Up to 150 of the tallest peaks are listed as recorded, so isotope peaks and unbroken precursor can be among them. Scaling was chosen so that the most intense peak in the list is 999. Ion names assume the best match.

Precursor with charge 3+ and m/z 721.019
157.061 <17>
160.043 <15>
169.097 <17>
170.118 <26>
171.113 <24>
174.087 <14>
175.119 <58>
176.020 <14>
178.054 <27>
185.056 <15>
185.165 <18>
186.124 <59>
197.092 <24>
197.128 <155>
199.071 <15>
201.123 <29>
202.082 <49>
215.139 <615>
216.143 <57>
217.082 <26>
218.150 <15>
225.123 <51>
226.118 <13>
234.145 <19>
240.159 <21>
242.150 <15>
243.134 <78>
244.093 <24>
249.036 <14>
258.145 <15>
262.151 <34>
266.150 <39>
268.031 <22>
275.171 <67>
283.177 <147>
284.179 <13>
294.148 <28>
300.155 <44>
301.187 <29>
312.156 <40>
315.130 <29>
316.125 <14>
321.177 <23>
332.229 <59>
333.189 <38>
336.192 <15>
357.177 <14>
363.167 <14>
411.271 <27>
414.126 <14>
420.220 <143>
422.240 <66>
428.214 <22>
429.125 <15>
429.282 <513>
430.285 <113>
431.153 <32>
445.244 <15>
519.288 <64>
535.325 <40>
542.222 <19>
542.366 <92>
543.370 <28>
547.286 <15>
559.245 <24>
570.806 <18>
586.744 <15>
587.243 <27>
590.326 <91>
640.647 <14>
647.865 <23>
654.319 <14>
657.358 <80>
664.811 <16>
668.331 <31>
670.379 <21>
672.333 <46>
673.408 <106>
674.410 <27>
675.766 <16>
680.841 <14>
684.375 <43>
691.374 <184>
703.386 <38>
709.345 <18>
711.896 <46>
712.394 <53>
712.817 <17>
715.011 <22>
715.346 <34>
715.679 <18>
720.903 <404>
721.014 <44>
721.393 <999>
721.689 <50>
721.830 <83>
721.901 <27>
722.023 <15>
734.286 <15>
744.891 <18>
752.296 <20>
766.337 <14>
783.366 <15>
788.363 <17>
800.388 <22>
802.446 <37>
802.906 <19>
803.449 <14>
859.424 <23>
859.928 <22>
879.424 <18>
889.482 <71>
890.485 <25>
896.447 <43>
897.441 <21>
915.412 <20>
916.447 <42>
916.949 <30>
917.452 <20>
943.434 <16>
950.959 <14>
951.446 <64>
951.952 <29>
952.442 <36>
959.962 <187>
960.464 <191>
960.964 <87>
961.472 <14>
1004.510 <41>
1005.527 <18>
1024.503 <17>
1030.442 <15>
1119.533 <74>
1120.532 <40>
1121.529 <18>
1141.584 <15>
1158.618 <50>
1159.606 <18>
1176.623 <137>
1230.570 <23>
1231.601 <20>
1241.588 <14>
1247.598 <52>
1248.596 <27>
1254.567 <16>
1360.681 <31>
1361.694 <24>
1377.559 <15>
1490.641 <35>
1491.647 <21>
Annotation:
ion	m/z
internal-SN-CO	174.087
internal-SE-H2O	199.071
internal-IS	201.123
internal-SN	202.082
a(2)	215.139
a(2) 13C	216.143
internal-SE	217.082
b(2)-H2O	225.123
internal-LQ	242.150
b(2)	243.134
internal-QD	244.093
internal-PK[Carbamidomethyl]	283.177
internal-PK[Carbamidomethyl] 13C	284.179
b(3)-H2O	312.156
internal-SNN	316.125
y(2)	332.229
internal-LQD	357.177
y(3)-H2O	411.271
y(3)	429.282
y(3) 13C	430.285
internal-SNND	431.153
y(7) 2+	445.244
y(4)	542.366
y(4) 13C	543.370
y(11)-NH3 2+	672.333
y(5)	673.408
y(5) 13C	674.410
y(11) 2+	680.841
prec-H2O 3+	715.011
prec-NH3 3+	715.346
prec-NH3 3+ 13C	715.679
y(12) 2+	744.891
b(7)-H2O	783.366
y(6)	802.446
y(6) 13C	803.449
y(14) 2+	859.424
y(14) 2+ 13C	859.928
y(7)	889.482
y(7) 13C	890.485
b(8)-H2O	896.447
b(16) 2+	915.412
y(15) 2+	916.447
y(15) 2+ 13C	916.949
y(15) 2+ 13C2	917.452
y(16)-H2O 2+	950.959
y(16)-NH3 2+	951.446
y(16)-NH3 2+ 13C	951.952
y(16) 2+	959.962
y(16) 2+ 13C	960.464
y(16) 2+ 13C2	960.964
y(16) 2+ 13C3	961.472
y(8)	1004.510
b(9)-H2O	1024.503
y(9)	1119.533
y(9) 13C	1120.532
y(9) 13C2	1121.529
y(10)-NH3	1230.570
y(10)	1247.598
y(10) 13C	1248.596
b(11)-H2O	1254.567
y(11)	1360.681
y(11) 13C	1361.694
Match: EISNNDKLQDDSEMLPK[Carbamidomethyl]K
Chance of being right: 45%
Also possible: EISNNDKLQDDSEMLPKK[Carbamidomethyl] (30%)
The fragments leave the site open.
Observed mass: 2160.035 Da

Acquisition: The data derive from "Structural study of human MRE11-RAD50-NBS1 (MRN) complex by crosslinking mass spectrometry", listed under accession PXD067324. Source organism: Homo sapiens. The digesting enzyme was trypsin. The mass spectrometer used for acquisition was Orbitrap Exploris 480. These are deconvoluted peaks, so an ion of higher charge, the precursor included, can appear at its 1+ m/z.